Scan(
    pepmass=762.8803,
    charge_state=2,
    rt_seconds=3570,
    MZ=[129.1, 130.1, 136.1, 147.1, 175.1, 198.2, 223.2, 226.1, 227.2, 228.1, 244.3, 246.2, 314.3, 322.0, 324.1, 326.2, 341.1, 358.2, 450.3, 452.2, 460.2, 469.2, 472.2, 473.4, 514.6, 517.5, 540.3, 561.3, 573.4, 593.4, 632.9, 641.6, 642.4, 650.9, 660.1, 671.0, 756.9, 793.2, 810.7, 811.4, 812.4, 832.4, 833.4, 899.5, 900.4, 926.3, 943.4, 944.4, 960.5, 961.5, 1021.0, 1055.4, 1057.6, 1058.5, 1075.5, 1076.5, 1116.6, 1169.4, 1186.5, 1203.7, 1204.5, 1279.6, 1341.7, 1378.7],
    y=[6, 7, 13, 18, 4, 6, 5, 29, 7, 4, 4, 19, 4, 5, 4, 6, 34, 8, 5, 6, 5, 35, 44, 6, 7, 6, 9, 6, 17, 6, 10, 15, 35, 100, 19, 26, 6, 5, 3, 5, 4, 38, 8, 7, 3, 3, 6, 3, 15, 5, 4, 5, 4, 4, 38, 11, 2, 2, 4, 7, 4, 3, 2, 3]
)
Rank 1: (pyro)-QLPQDQATSTPEVK
Confidence in the match: 99%
Modifications: cyclisation to pyroglutamate on the N-terminus
Elemental formula: C65H105N17O25
Calculated monoisotopic mass: 1523.7468 Da
Error: -0.5 ppm
Share of listed intensity explained: 53%
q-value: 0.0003
Source protein: Apolipoprotein B-100 (apoba, A0A8N7T7N7)
Explained peaks:
y1-H2O+ 129.1
y1-NH3+ 130.1
y1+ 147.1
y2+ 246.2
b3+ 322.0
y3-NH3+ 358.2
b4+ 450.3
y4+ 472.2
y4+ isotope 473.4
y5+ 573.4
y12++ 650.9
y6+ 660.1
y8+ 832.4
y8+ isotope 833.4
y9-NH3+ 943.4
y9-NH3+ isotope 944.4
y9+ 960.5
y9+ isotope 961.5
y10-H2O+ 1057.6
y10+ 1075.5
y10+ isotope 1076.5
y11-NH3+ 1186.5
b12+ 1279.6
b13+ 1378.7

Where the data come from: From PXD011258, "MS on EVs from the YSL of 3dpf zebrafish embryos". The sample originates from Danio rerio. Sample conditions: material: extracellular vesicles. Protease: trypsin. Tandem mass spectra were obtained on LTQ Orbitrap by means of HCD fragmentation. Expect fragment mass errors of up to 0.5 m/z.